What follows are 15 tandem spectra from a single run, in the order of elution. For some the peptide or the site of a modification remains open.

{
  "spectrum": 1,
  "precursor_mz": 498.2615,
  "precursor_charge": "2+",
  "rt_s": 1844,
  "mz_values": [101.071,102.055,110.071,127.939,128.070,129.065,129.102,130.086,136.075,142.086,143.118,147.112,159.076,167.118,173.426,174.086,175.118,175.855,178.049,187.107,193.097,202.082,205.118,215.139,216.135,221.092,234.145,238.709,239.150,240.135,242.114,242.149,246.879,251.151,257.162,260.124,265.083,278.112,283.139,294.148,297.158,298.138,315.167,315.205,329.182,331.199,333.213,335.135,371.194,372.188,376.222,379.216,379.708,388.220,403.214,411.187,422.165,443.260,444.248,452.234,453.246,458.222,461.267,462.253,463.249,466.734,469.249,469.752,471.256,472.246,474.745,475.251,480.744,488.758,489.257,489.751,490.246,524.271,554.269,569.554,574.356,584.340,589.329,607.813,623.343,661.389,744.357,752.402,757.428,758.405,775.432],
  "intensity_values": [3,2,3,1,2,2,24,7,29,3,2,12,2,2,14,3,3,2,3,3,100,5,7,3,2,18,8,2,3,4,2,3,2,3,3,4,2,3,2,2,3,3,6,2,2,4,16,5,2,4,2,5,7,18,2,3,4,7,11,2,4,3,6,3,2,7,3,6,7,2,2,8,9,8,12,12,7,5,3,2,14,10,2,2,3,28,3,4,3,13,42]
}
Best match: GYNSLQK[Carboxymethyl]K
Confidence: moderate, 75%
Could also be: none
Assignments: 101.071 = Q immonium, 129.102 = y1-H2O+, 130.086 = y1-NH3+, 136.075 = Y immonium, 147.112 = y1+, 174.086 = int NS-CO, 193.097 = a2+, 202.082 = int NS, 221.092 = b2+, 242.149 = int LQ, 278.112 = int YN, 315.167 = int QK[Carboxymethyl], 315.205 = y2-H2O+, 329.182 = int SLQ, 331.199 = y5++, 333.213 = y2+, 335.135 = b3+, 379.216 = y6-H2O++, 379.708 = y6-NH3++, 388.220 = y6++, 422.165 = b4+, 443.260 = y3-H2O+, 444.248 = y3-NH3+, 469.752 = y7++, 489.257 = precursor-H2O++, 489.751 = precursor-NH3++, 574.356 = y4+, 661.389 = y5+, 757.428 = y6-H2O+, 758.405 = y6-NH3+, 775.432 = y6+

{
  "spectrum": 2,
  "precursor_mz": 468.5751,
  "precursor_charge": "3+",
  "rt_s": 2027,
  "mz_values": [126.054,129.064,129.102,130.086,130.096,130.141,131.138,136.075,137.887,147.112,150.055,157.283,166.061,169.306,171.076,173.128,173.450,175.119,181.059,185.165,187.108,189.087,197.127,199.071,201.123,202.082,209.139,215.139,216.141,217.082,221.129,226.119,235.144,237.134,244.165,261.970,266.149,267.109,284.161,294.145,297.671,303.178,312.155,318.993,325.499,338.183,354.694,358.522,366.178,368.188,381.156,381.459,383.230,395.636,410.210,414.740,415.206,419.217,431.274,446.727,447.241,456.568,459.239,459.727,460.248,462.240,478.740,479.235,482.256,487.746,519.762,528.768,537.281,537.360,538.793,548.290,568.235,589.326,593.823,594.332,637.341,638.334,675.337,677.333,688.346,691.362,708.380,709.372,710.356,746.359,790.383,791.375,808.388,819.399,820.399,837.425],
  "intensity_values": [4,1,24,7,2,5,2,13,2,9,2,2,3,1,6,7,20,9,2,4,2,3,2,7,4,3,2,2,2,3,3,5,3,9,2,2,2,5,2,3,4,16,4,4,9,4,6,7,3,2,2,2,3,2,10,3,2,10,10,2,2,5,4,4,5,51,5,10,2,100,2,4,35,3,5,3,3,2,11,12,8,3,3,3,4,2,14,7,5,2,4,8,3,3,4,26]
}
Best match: ESIVHENYKQR picked at isotope +1
Confidence: very high, 99%
Could also be: none
PTMs: none | Monoisotopic mass: 1401.7001 Da | Intensity explained: 66% | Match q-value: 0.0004 | Residues the ladder does not order: none
Assignments: 136.075 = Y immonium, 173.128 = int SI-CO, 175.119 = y1+, 189.087 = a2+, 199.071 = b2-H2O+, 201.123 = int SI, 209.139 = int VH-CO, 216.141 = y3++, 217.082 = b2+, 237.134 = int VH, 267.109 = int HE, 297.671 = y4++, 303.178 = y2+, 312.155 = b3-H2O+, 354.694 = y5++, 358.522 = y8+++, 366.178 = int VHE, 381.156 = int HEN, 410.210 = y6-H2O++, 419.217 = y6++, 431.274 = y3+, 462.240 = precursor-H2O+++, 478.740 = y7-H2O++, 479.235 = y7-NH3++, 487.746 = y7++, 528.768 = y8-NH3++, 537.281 = y8++, 548.290 = b5-H2O+, 593.823 = y9++, 594.332 = y4+, 637.341 = y10++, 677.333 = b6-H2O+, 691.362 = y5-NH3+, 708.380 = y5+, 791.375 = b7-H2O+, 820.399 = y6-NH3+, 837.425 = y6+

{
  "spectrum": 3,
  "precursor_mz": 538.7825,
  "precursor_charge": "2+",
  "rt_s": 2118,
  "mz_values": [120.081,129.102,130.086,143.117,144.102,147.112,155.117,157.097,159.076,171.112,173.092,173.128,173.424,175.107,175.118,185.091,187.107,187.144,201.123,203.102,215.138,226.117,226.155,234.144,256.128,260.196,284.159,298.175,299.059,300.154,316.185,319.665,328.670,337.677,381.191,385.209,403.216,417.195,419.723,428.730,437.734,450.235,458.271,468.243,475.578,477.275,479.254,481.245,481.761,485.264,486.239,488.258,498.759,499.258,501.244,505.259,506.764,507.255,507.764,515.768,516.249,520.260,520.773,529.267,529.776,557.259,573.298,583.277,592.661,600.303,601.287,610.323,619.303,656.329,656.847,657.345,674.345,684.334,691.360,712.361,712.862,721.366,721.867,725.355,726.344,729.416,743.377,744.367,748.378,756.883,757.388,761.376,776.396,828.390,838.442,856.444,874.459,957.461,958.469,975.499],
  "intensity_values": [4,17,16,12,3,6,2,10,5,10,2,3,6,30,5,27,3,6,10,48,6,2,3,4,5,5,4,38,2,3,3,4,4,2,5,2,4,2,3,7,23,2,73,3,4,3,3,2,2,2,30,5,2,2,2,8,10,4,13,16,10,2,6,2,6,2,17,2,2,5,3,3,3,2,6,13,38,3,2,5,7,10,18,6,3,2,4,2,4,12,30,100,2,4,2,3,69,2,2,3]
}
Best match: TTLSTDPK[Carboxymethyl]R
Confidence: moderate, 75%
Could also be: none
Assignments: 173.128 = int LS-CO, 175.107 = a2+, 175.118 = y1+, 185.091 = b2-H2O+, 187.144 = int TL-CO, 201.123 = int LS, 203.102 = b2+, 215.138 = int TL, 284.159 = int PK[Carboxymethyl], 298.175 = b3-H2O+, 316.185 = b3+, 328.670 = y5-H2O++, 337.677 = y5++, 381.191 = y6++, 385.209 = b4-H2O+, 403.216 = b4+, 417.195 = int LSTD, 428.730 = y7-H2O++, 437.734 = y7++, 458.271 = y3+, 479.254 = y8-H2O++, 488.258 = y8++, 529.776 = precursor-H2O++, 573.298 = y4+, 601.287 = b6-H2O+, 656.329 = y5-H2O+, 674.345 = y5+, 761.376 = y6+, 856.444 = y7-H2O+, 874.459 = y7+, 975.499 = y8+

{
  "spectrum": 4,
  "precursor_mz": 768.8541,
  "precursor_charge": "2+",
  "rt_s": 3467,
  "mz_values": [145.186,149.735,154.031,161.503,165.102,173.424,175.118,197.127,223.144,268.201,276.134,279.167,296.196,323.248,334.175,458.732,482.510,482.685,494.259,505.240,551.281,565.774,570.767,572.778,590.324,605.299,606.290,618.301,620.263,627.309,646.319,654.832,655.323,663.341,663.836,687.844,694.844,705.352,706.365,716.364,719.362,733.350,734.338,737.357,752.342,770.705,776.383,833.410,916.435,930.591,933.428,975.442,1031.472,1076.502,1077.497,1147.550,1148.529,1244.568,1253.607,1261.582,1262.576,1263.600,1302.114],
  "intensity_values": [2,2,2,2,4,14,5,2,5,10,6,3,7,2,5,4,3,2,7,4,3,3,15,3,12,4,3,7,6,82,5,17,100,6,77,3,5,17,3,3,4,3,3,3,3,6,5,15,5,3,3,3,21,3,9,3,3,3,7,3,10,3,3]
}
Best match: FQNATNQLDNTS[Formyl]R
Confidence: very low, 30%
Could also be: FQNATNQLDNT[Formyl]SR [very low, 10%]
The peaks do not settle the modification site.
Assignments under the best match: 175.118 = y1+, 276.134 = b2+, 505.240 = y4+, 620.263 = y5+, 733.350 = y6+, 975.442 = y8+, 1076.502 = y9+, 1147.550 = y10+, 1244.568 = y11-NH3+, 1261.582 = y11+

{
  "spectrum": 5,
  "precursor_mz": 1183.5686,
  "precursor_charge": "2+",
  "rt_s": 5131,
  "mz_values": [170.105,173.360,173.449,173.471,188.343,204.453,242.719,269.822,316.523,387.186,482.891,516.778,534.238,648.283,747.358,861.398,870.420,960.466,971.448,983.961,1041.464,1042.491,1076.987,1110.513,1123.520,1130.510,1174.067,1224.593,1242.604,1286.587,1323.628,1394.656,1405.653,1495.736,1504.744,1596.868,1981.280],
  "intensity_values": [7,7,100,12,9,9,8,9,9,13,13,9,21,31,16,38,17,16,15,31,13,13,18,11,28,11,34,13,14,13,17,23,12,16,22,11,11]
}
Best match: LVADGGYGHTASLYVNVNEEEK picked at isotope +1
Confidence: very high, 99%
Could also be: none
PTMs: none | Monoisotopic mass: 2364.1234 Da | Intensity explained: 63% | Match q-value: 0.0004 | Residues the ladder does not order: L1-V2, G5-H9, S12-L13, E19-K22
Assignments: 387.186 = y3-H2O+, 534.238 = y4+, 648.283 = y5+, 747.358 = y6+, 861.398 = y7+, 870.420 = b9+, 960.466 = y8+, 971.448 = b10+, 983.961 = y18++, 1041.464 = y19++, 1042.491 = b11+, 1076.987 = y20++, 1123.520 = y9+, 1174.067 = precursor-H2O++, 1224.593 = b13-H2O+, 1242.604 = b13+, 1323.628 = y11+, 1394.656 = y12+, 1405.653 = b14+, 1495.736 = y13+, 1504.744 = b15+

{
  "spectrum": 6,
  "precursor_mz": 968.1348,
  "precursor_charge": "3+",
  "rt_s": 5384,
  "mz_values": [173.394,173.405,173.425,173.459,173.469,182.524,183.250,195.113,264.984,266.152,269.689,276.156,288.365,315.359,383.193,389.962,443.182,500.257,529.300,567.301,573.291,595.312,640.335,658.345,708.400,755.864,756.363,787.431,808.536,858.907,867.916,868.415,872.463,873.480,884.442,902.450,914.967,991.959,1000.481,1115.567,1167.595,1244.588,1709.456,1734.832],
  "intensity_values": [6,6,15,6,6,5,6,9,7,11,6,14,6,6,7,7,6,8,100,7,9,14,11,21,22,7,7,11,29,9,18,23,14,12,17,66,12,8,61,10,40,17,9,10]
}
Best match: SEKVETLDPPAPTYEEDQTLEPGVEK picked at isotope +1
Confidence: high, 90%
Could also be: none
PTMs: none | Monoisotopic mass: 2900.3815 Da | Intensity explained: 67% | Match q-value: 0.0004 | Protein: G5 domain protein (CLOSTASPAR_03274, C0D1Y5) | Residues the ladder does not order: S1-E5, T6-L7, P10-A11, P12-E16, D17-L20, P22-V24, E25-K26
Assignments: 195.113 = int PP, 266.152 = int PPA, 276.156 = y2+, 383.193 = int EPGV, 500.257 = b9++, 529.300 = y5+, 573.291 = b5+, 640.335 = y6-H2O+, 658.345 = y6+, 756.363 = b14-NH3++, 787.431 = b7+, 858.907 = y15-H2O++, 867.916 = y15++, 868.415 = y15++ isotope, 884.442 = b8-H2O+, 902.450 = b8+, 991.959 = y18-NH3++, 1000.481 = y18++, 1115.567 = y10+, 1167.595 = b11+, 1734.832 = y15+

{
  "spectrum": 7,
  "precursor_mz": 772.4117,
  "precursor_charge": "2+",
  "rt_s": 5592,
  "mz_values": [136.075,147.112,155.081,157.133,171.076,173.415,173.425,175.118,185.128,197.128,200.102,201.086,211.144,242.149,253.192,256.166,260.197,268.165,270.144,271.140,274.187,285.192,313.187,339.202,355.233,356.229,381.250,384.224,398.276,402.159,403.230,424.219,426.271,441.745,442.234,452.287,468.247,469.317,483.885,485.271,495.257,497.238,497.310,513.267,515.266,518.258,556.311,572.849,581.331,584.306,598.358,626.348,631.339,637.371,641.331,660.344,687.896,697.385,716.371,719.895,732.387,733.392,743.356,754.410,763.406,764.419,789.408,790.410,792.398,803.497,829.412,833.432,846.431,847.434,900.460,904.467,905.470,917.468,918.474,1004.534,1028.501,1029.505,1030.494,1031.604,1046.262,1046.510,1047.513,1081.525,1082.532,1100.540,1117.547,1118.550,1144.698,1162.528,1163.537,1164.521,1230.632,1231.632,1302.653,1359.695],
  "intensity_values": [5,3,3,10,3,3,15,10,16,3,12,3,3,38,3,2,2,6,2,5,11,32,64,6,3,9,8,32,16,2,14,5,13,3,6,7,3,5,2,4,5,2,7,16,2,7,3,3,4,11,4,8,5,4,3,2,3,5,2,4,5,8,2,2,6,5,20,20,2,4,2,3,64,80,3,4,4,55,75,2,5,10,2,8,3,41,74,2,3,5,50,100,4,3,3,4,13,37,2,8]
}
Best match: IAGALAEAGGTLDEVR picked at isotope +1
Confidence: very high, 99%
Could also be: none
PTMs: none | Monoisotopic mass: 1541.8049 Da | Intensity explained: 75% | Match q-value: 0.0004 | Residues the ladder does not order: I1-A2
Assignments: 157.133 = a2+, 175.118 = y1+, 185.128 = b2+, 200.102 = int AGA, 242.149 = b3+, 256.166 = int ALA, 274.187 = y2+, 285.192 = a4+, 313.187 = b4+, 398.276 = a5+, 403.230 = y3+, 426.271 = b5+, 497.310 = b6+, 518.258 = y4+, 598.358 = a7+, 626.348 = b7+, 631.339 = y5+, 697.385 = b8+, 732.387 = y6+, 733.392 = y6+ isotope, 754.410 = b9+, 789.408 = y7+, 790.410 = y7+ isotope, 829.412 = y8-NH3+, 846.431 = y8+, 847.434 = y8+ isotope, 917.468 = y9+, 918.474 = y9+ isotope, 1028.501 = y10-H2O+, 1029.505 = y10-H2O+ isotope, 1046.510 = y10+, 1047.513 = y10+ isotope, 1117.547 = y11+, 1118.550 = y11+ isotope, 1230.632 = y12+, 1231.632 = y12+ isotope

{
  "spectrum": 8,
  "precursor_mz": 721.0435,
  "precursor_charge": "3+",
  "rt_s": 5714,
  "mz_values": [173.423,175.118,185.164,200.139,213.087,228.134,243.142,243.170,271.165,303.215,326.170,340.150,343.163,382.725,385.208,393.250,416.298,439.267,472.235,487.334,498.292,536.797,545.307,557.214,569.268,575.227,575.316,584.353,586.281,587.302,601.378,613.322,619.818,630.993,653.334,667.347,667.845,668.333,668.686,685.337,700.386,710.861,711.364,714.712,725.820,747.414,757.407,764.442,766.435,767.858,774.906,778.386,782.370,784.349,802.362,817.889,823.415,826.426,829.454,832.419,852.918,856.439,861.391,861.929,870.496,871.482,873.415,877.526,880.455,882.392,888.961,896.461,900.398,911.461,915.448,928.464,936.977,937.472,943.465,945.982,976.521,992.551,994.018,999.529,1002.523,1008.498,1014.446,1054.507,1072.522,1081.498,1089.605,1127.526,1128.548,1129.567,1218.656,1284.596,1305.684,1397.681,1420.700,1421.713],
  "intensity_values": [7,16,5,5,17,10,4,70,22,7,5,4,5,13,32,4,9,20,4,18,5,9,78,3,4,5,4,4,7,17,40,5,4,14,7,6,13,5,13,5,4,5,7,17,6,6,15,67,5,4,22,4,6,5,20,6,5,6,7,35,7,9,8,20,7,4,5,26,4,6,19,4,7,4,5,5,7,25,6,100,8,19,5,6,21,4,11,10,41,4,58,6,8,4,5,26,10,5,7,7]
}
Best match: unidentified

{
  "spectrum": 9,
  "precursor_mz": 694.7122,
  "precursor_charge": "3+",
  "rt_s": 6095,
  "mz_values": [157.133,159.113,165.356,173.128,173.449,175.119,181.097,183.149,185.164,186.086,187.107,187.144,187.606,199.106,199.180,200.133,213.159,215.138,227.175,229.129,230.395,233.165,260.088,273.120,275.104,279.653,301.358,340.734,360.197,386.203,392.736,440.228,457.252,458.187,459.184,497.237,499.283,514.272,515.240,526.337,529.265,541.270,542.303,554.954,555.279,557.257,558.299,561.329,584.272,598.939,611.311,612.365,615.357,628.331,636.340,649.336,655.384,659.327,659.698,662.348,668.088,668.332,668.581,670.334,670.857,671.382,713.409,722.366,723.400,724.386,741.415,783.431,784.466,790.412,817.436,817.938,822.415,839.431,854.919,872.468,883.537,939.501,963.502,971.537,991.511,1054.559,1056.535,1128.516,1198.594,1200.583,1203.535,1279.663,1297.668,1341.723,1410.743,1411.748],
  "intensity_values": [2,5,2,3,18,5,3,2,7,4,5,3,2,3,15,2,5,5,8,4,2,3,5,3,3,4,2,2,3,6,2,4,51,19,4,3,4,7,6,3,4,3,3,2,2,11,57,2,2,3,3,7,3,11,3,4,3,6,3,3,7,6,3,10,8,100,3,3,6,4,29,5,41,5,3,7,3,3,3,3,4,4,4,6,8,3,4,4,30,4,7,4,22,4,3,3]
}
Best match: ILSGQLEPTSGDVIITPGQR picked at isotope +1
Confidence: very high, 99%
Could also be: none
PTMs: none | Monoisotopic mass: 2080.1164 Da | Intensity explained: 67% | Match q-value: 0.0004 | Residues the ladder does not order: S3-Q5, P8-D12, G18-Q19
Assignments: 175.119 = y1+, 181.097 = int PT-H2O, 185.164 = int VI-CO, 186.086 = int GQ, 187.144 = int IT-CO, 199.106 = int PT, 199.180 = a2+, 213.159 = int VI, 215.138 = int IT, 227.175 = b2+, 229.129 = y4++, 260.088 = int SGD, 273.120 = int SGQ, 279.653 = y5++, 360.197 = y3+, 386.203 = int LSGQ, 392.736 = y7++, 440.228 = y4-NH3+, 457.252 = y4+, 458.187 = int PTSGD, 499.283 = b5+, 541.270 = y5-NH3+, 557.257 = int PTSGDV, 558.299 = y5+, 612.365 = b6+, 662.348 = y13-NH3++, 670.857 = y13++, 671.382 = y6+, 723.400 = b7-H2O+, 724.386 = b7-NH3+, 741.415 = b7+, 784.466 = y7+, 883.537 = y8+, 1198.594 = b12+, 1279.663 = b13-H2O+, 1297.668 = b13+, 1410.743 = b14+, 1411.748 = b14+ isotope

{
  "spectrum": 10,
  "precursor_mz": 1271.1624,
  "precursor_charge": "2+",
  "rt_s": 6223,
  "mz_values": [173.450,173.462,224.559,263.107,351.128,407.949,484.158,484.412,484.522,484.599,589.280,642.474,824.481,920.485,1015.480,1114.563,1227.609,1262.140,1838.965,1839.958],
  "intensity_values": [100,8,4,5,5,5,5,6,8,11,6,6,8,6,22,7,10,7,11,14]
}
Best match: TTDLSALPDKATVLVPNDVTNEAR picked at isotope +1
Confidence: low, 60%
Could also be: none
Assignments: 589.280 = b6+, 1015.480 = y9+, 1114.563 = y10+, 1227.609 = y11+, 1262.140 = precursor-NH3++, 1838.965 = y17+, 1839.958 = y17+ isotope

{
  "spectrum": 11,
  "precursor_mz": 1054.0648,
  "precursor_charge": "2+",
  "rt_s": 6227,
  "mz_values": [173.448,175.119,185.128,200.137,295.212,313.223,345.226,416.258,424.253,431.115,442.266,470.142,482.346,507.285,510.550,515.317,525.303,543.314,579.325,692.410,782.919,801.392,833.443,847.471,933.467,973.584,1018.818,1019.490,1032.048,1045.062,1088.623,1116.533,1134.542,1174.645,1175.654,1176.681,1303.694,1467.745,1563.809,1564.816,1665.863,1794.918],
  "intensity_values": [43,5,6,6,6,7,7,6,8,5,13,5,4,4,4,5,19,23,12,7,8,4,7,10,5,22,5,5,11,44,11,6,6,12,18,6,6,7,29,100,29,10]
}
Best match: KALETPYESNPALLYAAVR picked at isotope +1
Confidence: low, 60%
Could also be: KALETPYESN[Deamidated]PALLYAAVR [low, 40%]
A deamidated peptide is hard to tell from a heavier isotope of the unmodified one.
Assignments under the best match: 175.119 = y1+, 185.128 = int AL, 200.137 = b2+, 295.212 = b3-H2O+, 313.223 = b3+, 345.226 = y3+, 416.258 = y4+, 424.253 = b4-H2O+, 442.266 = b4+, 515.317 = a5+, 525.303 = b5-H2O+, 543.314 = b5+, 579.325 = y5+, 692.410 = y6+, 973.584 = y9+, 1019.490 = b9+, 1045.062 = precursor-NH3++, 1116.533 = b10-NH3+, 1174.645 = y11+, 1175.654 = y11+ isotope, 1303.694 = y12+, 1563.809 = y14+, 1564.816 = y14+ isotope

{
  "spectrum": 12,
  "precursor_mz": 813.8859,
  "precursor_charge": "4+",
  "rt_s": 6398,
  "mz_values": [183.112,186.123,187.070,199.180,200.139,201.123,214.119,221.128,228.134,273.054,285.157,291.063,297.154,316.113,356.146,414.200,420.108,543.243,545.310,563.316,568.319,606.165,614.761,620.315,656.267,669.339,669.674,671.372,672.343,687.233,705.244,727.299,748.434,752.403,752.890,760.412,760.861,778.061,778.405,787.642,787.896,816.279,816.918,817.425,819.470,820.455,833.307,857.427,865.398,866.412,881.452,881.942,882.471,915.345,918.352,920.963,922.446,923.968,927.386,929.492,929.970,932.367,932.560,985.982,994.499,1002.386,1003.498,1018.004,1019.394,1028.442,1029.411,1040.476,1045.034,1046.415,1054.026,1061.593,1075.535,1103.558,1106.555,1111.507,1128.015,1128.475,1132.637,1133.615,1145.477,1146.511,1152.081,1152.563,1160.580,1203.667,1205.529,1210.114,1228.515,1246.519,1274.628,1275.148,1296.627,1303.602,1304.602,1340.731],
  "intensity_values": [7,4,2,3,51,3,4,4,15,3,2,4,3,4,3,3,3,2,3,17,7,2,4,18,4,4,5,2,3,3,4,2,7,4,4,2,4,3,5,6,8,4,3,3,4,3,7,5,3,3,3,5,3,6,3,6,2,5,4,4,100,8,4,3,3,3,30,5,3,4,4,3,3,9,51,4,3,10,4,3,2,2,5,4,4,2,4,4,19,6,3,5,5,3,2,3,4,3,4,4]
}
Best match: NIGEEC[+58.0055]EVNVTFPEEYHAAELAGKPATFK picked at isotope +1
Confidence: high, 90%
Could also be: none
Protein: Trigger factor (tig, A0A3E2VFI7)
Assignments: 183.112 = int VT-H2O, 186.123 = int GK, 187.070 = int GE, 200.139 = a2+, 201.123 = int VT, 214.119 = int VN, 228.134 = b2+, 273.054 = int EC[+58.0055]-H2O, 285.157 = b3+, 291.063 = int EC[+58.0055], 316.113 = int GEE, 356.146 = int PEE, 414.200 = b4+, 420.108 = int EEC[+58.0055], 543.243 = b5+, 545.310 = y5-H2O+, 563.316 = y5+, 620.315 = y17+++, 656.267 = int PEEYH, 669.339 = y18+++, 669.674 = y18+++ isotope, 687.233 = b6-NH3+, 727.299 = int PEEYHA, 748.434 = y7+, 752.403 = y14++, 816.279 = b7-NH3+, 816.918 = y15++, 817.425 = y15++ isotope, 819.470 = y8+, 833.307 = b7+, 881.452 = y16++, 915.345 = b8-NH3+, 920.963 = y17-H2O++, 929.970 = y17++, 932.367 = b8+, 932.560 = y9+, 994.499 = y18-H2O++, 1003.498 = y18++, 1045.034 = y19-H2O++, 1046.415 = b9+, 1054.026 = y19++, 1061.593 = y10+, 1103.558 = y20++, 1132.637 = y11+, 1145.477 = b10+, 1152.081 = y21-NH3++, 1160.580 = y21++, 1203.667 = y12+, 1210.114 = y22++, 1228.515 = b11-H2O+, 1246.519 = b11+, 1274.628 = y23++, 1340.731 = y13+

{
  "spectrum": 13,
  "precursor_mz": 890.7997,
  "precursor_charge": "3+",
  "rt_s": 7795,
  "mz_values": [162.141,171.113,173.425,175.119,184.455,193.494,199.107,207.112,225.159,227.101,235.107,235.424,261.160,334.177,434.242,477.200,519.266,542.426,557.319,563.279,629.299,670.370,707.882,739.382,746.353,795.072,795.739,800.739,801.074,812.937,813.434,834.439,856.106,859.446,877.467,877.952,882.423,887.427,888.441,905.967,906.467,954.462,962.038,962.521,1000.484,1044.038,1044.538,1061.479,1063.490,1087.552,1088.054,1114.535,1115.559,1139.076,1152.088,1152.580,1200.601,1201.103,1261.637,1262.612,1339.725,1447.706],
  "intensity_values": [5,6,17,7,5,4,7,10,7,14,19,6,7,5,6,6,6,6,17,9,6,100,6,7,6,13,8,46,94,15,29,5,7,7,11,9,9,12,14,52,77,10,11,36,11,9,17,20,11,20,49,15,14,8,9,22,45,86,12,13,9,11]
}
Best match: IGVPESYLGEGLDPEVREAVLEAAR picked at isotope +1
Confidence: very high, 99%
Could also be: none
PTMs: none | Monoisotopic mass: 2668.3708 Da | Intensity explained: 68% | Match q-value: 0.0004 | Protein: Glutamyl-tRNA(Gln) amidotransferase subunit A (gatA, A0ABV1D452) | Residues the ladder does not order: I1-G2, G11-D13, P14-E15, V16-R17, E18-A24
Assignments: 171.113 = b2+, 175.119 = y1+, 334.177 = int YLG, 477.200 = int PESY, 557.319 = y10++, 670.370 = y12++, 800.739 = y22+++, 801.074 = y22+++ isotope, 812.937 = y15++, 813.434 = y15++ isotope, 859.446 = b8+, 877.467 = y16++, 905.967 = y17++, 906.467 = b17++, 962.521 = y18++, 1044.038 = y19++, 1044.538 = y19++ isotope, 1087.552 = y20++, 1088.054 = y20++ isotope, 1152.088 = y21++, 1152.580 = y21++ isotope, 1200.601 = y22++, 1201.103 = y22++ isotope, 1339.725 = y12+

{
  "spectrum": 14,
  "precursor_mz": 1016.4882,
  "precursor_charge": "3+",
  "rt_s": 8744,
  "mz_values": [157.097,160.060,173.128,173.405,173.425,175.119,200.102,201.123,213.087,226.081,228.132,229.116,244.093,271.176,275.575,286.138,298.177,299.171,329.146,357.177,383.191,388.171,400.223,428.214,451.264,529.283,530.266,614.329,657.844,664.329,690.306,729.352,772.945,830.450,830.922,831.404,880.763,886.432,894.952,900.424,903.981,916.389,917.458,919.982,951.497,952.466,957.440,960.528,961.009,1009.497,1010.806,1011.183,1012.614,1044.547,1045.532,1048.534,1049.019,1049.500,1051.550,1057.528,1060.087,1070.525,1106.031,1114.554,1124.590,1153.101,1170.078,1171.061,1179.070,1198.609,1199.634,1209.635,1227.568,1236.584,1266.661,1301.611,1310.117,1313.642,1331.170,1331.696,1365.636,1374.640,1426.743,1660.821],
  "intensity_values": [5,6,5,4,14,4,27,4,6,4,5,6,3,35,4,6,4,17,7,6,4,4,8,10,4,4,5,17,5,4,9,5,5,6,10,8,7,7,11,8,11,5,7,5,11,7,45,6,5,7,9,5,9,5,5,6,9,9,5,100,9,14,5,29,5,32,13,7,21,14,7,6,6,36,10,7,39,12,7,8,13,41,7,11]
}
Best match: AAGVEFDENPDIQSFIDKLGGNDYYLR picked at isotope +1
Confidence: very high, 99%
Could also be: none
PTMs: none | Monoisotopic mass: 3045.4356 Da | Intensity explained: 69% | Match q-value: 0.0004 | Protein: TRAP transporter solute receptor, DctP family (CLOSTASPAR_06538, C0DB83) | Residues the ladder does not order: A1-G3, P10-D11, S14-F15, G21-N22, Y25-L26
Assignments: 157.097 = int GV, 175.119 = y1+, 200.102 = b3+, 201.123 = int VE-CO, 213.087 = int PD, 226.081 = int EN-H2O, 228.132 = int AGV, 229.116 = int VE, 244.093 = int EN, 271.176 = y2-NH3+, 286.138 = int GVE, 299.171 = b4+, 357.177 = int DIQ, 428.214 = b5+, 451.264 = y3+, 614.329 = y4+, 690.306 = b7+, 729.352 = y5+, 830.922 = y14++, 886.432 = y15-NH3++, 894.952 = y15++, 900.424 = y7+, 951.497 = y16++, 957.440 = y8+, 1048.534 = y18-H2O++, 1049.019 = y18-NH3++, 1057.528 = y18++, 1070.525 = y9+, 1106.031 = y19-NH3++, 1114.554 = y19++, 1170.078 = y20-H2O++, 1179.070 = y20++, 1198.609 = y10+, 1227.568 = y21-H2O++, 1236.584 = y21++, 1301.611 = y22-NH3++, 1310.117 = y22++, 1313.642 = y11+, 1365.636 = y23-H2O++, 1374.640 = y23++, 1426.743 = y12+, 1660.821 = y14+

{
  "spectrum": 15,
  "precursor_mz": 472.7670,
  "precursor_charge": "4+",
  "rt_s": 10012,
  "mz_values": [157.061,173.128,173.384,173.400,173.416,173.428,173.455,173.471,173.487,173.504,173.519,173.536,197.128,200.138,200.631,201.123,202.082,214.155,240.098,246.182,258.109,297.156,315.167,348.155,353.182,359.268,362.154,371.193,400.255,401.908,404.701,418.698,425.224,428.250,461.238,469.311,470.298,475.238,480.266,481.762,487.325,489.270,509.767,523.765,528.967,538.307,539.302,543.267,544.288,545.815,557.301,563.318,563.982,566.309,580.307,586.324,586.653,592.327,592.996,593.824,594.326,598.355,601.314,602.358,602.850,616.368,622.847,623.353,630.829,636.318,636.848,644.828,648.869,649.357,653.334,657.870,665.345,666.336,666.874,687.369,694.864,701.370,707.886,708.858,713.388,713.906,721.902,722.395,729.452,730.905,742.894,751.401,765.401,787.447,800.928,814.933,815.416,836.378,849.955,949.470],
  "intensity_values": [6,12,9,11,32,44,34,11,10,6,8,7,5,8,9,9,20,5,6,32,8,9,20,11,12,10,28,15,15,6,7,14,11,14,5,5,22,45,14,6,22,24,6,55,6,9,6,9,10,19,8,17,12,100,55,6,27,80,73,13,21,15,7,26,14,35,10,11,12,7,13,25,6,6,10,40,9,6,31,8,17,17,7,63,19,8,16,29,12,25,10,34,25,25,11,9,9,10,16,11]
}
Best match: ISNIQEILPLLEQIVK + a calcium ion in place of two protons (+37.947 Da) (site open)
Confidence: high, 90%
Could also be: none
Protein: Chaperonin GroEL (groL, C0CXN0)
Assignments: 173.128 = a2+, 201.123 = b2+, 246.182 = y2+, 297.156 = b3-H2O+, 315.167 = b3+, 353.182 = int LEQ-H2O, 359.268 = y3+, 371.193 = int LEQ, 400.255 = a4+, 428.250 = b4+, 469.311 = y4-H2O+, 470.298 = y8++, 487.325 = y4+, 598.355 = y5-H2O+, 616.368 = y5+, 657.870 = y11-H2O++, 666.874 = y11++, 721.902 = y12-H2O++, 722.395 = y12-NH3++, 729.452 = y6+, 730.905 = y12++, 787.447 = y13++, 836.378 = b7+, 949.470 = b8+

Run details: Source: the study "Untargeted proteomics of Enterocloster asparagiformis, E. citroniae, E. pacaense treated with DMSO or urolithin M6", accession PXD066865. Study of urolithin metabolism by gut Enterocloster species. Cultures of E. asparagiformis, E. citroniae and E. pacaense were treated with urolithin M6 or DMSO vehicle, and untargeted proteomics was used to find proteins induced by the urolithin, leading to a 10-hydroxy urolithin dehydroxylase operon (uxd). Conditions of this sample: material: cell lysate; treatment: vehicle (DMSO); time: 4 h. enzyme=trypsin. MS used: Orbitrap Fusion.